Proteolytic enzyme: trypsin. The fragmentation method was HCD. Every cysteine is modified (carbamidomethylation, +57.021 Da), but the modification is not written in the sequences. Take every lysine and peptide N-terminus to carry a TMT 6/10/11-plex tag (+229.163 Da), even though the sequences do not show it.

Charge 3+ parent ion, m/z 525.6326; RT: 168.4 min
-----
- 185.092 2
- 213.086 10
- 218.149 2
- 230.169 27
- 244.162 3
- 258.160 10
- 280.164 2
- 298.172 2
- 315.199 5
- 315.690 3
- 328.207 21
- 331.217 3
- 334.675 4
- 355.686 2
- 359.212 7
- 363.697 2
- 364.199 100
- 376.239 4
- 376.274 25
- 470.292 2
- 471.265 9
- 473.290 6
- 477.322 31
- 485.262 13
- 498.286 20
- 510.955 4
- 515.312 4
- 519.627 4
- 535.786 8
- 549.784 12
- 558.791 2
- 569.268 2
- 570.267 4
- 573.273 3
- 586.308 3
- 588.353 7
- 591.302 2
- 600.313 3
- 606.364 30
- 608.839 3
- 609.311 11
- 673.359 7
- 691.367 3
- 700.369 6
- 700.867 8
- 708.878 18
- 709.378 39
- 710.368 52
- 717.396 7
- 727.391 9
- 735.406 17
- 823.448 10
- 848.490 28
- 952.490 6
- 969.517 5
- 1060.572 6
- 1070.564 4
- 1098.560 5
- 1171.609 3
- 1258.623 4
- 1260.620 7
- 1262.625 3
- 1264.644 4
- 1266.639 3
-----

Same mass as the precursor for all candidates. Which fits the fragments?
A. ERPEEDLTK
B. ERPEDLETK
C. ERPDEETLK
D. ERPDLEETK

ERPDLEETK (D). Matched fragment ions of the b and y series: 10 for A, 13 for B, 10 for C and 16 for D.

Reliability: 99%
Peak assignments:
185.092,PD-CO internal
213.086,PD internal
230.169,cleaved tag
258.160,b2++
298.172,b3-NH3++
331.217,a1
355.686,b4-NH3++
359.212,b1
364.199,b4++
376.274,y1
477.322,y2
485.262,b6++
498.286,b2-NH3
515.312,b2
519.627,p-H2O+++
549.784,b7++
588.353,y3-H2O
591.302,b8-H2O++
606.364,y3
608.839,y8++
709.378,b4-H2O
710.368,b4-NH3
717.396,y4-H2O
727.391,b4
735.406,y4
823.448,b5-NH3
848.490,y5
952.490,b6-NH3
969.517,b6
1060.572,y7
1070.564,a7
1098.560,b7